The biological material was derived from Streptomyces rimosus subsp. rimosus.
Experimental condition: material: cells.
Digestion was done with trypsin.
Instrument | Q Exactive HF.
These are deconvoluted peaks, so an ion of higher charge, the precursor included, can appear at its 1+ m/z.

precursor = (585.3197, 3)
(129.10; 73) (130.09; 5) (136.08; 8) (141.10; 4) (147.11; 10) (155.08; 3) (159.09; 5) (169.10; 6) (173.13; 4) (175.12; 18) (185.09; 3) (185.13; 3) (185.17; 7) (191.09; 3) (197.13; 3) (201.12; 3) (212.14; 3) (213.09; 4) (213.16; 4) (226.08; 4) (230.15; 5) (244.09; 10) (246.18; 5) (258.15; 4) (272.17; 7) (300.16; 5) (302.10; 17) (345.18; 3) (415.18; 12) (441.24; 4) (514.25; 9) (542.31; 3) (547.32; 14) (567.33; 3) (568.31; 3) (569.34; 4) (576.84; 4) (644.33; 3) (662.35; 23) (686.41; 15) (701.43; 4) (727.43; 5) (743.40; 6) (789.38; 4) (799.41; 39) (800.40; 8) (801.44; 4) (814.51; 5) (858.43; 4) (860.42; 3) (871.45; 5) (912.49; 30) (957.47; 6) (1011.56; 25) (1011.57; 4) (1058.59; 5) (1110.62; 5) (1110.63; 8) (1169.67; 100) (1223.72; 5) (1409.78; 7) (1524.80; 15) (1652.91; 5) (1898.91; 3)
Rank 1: TKDGELVVLHDTSLAR
Match probability: 99%
Mods: none
Precursor mass error: +0.1 ppm
Intensity explained: 38%
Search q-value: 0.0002
Source protein: Glycerophosphoryl diester phosphodiesterase (ugpQ4, A0ABY3ZA53)
Position in protein: 73-88
Protein's organism: Streptomyces rimosus
Precursor neutral mass: 1752.937 Da
Residues the ladder does not order: G4-E5, T12-A15
Interpreted peaks:
- y1, 175.12
- b2-H2O, 212.14
- b2, 230.15
- int(GEL), 300.16
- int(DGE), 302.10
- b3, 345.18
- int(DGEL), 415.18
- y5, 547.32
- b6, 644.33
- y6, 662.35
- b7, 743.40
- y7, 799.41
- y8, 912.49
- y9, 1011.56
- y10, 1110.62
- y11, 1223.72
- y13, 1409.78
- y14, 1524.80
- y15, 1652.91